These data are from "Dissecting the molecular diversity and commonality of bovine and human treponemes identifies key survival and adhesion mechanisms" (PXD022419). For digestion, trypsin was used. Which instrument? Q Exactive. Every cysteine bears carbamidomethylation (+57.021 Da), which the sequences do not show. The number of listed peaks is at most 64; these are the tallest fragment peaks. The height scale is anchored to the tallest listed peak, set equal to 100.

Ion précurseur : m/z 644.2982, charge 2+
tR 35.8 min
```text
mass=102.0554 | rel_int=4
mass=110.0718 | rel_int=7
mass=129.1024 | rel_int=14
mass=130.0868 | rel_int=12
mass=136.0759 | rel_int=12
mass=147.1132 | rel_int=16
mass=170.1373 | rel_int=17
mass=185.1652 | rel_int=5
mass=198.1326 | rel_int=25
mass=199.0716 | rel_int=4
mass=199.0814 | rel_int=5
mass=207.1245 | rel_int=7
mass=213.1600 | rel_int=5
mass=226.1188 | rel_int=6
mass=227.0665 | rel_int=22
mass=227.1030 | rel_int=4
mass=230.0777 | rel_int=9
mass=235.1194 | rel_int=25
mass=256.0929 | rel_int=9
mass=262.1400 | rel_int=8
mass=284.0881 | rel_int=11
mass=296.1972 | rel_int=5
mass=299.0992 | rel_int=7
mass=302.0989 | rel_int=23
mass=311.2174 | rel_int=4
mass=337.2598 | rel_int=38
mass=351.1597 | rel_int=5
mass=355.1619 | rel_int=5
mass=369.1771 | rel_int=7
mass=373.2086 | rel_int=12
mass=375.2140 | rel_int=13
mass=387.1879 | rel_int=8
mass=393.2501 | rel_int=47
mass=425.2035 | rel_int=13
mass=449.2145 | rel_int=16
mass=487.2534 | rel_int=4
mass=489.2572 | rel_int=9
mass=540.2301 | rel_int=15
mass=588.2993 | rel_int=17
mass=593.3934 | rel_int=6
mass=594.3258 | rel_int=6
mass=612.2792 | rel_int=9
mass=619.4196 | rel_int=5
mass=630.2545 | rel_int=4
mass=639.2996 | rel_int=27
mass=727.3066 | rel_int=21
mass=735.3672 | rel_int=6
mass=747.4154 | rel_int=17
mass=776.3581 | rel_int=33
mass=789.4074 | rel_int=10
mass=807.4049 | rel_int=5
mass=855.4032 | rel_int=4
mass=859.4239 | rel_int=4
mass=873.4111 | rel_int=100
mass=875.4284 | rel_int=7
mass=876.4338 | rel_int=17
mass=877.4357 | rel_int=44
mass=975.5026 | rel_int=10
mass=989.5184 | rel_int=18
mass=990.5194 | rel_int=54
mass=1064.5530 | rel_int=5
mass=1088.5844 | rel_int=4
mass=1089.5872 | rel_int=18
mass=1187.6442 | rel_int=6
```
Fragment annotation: 147.11 [y1 +K]; 262.14 [y2 +D]; 425.20 [y3 +Y]; 540.23 [y4 +D]; 639.30 [y5 +V]; 776.36 [y6 +H]; 873.41 [y7 +P]; 302.10 [b3 +EDG]; 129.10 [y1-18]; 130.09 [y1-17]; 855.40 [y7-18]; 227.07 [b2-18]; 284.09 [b3-18]; 102.06 [a1]; 449.21 [int PHVD]; 612.28 [int PHVDY]; 727.31 [int PHVDYD]; 110.07 [imm. H]; 136.08 [imm. Y]
Candidates, best first:
  EDGLPHVDYDK, probability 0.99
Mass error: +3.1 ppm
Share of listed intensity explained: 40%
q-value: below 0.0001